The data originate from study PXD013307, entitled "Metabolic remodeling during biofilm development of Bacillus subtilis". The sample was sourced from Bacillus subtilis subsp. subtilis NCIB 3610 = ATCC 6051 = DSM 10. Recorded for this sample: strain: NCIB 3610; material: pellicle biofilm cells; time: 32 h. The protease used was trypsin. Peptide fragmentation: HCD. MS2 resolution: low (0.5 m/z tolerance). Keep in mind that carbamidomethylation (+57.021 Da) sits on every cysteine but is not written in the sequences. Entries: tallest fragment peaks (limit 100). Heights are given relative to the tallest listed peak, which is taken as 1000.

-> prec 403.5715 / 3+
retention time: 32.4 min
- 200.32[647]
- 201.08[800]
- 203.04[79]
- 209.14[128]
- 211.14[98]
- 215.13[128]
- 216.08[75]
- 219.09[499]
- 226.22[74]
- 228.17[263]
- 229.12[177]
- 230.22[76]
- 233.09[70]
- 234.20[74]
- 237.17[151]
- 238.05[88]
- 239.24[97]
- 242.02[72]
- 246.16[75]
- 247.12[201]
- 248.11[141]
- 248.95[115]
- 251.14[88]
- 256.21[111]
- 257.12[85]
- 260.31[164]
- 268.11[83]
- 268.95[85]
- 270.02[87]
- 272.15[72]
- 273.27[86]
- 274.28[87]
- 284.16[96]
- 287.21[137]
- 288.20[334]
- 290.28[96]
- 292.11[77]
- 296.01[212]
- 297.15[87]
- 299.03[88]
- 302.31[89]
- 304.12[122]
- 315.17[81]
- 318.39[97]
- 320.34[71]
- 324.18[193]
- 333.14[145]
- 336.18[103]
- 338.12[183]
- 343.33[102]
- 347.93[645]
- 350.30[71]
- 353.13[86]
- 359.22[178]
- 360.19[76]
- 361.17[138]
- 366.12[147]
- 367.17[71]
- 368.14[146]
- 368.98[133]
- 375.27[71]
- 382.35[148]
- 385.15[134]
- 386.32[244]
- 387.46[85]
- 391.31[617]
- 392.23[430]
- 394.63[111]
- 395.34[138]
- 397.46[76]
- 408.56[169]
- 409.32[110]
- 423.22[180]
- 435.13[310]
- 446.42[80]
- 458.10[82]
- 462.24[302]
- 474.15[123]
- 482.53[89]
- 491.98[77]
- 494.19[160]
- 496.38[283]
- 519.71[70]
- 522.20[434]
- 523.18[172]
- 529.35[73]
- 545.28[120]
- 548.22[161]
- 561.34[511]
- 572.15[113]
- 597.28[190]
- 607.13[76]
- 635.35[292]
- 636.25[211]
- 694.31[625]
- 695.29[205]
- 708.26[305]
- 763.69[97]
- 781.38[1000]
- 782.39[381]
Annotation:
mz,ion
359.22,y_3 +VIK
597.28,y_5 +TH
694.31,y_6 +P
347.93,y_6(2+)
781.38,y_7 +S
391.31,y_7(2+)
315.17,b_3 +NIS
695.29,y_6 M+1
782.39,y_7 M+1
Leading candidate: NISISPTHVIK, 0.99
Elemental formula: C54H93N15O16; Mass error: +0.2 ppm; Explained intensity: 22%; Bonds covered: 5 of 10; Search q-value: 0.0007